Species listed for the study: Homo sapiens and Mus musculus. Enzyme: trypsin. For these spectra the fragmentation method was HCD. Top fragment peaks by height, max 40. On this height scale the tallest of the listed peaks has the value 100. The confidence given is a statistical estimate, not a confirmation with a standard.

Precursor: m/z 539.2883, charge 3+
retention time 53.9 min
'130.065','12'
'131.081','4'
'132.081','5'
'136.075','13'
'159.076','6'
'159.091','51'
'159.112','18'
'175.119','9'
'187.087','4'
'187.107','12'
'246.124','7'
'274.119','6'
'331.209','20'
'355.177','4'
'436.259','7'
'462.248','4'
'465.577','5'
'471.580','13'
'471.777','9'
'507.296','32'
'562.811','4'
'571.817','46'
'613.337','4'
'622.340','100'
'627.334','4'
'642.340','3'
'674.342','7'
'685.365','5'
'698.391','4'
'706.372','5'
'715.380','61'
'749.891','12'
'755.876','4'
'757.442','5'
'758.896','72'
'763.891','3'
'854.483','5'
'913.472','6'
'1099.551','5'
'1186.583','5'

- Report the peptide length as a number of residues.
  Number of residues: 15.

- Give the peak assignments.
  175.119 [y1 +R], 331.209 [y3 +GV], 436.259 [y8^2+], 471.777 [y9^2+ +A], 507.296 [y10^2+ +A], 571.817 [y11^2+ +E], 622.340 [y12^2+ +T], 715.380 [y13^2+ +W], 758.896 [y14^2+ +S], 187.107 [b2 +VS], 698.391 [y6-NH3], 854.483 [y8-NH3], 562.811 [y11-H2O^2+], 613.337 [y12-H2O^2+], 706.372 [y13-H2O^2+], 749.891 [y14-H2O^2+], 355.177 [b3-H2O], 159.112 [a2], 246.124 [int(SW-CO)], 274.119 [int(SW)], 159.091 [immonium W]

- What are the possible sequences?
  VSWTEAAGVIRDGVR
Conf.: 99%

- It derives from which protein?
  Quinone oxidoreductase-like protein 1 (Cryzl1, Q921W4, Mus musculus), residues 117 to 131.

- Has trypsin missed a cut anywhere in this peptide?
  1 skipped, after R11.

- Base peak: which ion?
  m/z 622.340 = y12^2+; the last 12 residues (TEAAGVIRDGVR), charge 2+.